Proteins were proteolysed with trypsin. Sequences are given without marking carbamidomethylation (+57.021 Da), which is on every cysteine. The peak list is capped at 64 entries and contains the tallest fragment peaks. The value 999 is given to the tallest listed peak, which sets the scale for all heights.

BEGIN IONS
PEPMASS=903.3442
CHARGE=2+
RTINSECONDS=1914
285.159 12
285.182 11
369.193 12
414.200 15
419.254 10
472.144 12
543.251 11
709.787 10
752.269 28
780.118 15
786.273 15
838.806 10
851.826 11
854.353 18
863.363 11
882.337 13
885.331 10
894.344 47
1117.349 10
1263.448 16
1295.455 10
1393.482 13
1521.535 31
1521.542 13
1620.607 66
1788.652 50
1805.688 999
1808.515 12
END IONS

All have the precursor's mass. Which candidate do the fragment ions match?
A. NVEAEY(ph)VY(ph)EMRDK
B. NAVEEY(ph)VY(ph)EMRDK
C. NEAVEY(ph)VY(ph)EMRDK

Option B, NAVEEY(ph)VY(ph)EMRDK.

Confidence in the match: 99%
Peaks accounted for: 1805.688 = precursor, 1620.607 = y11, 894.344 = precursor-H2O++, 1521.535 = y10, 752.269 = y10-H2O++, 854.353 = precursor-H3PO4++, 1263.448 = y8, 786.273 = b6, 414.200 = b4, 285.159 = b3, 543.251 = b5, 885.331 = b7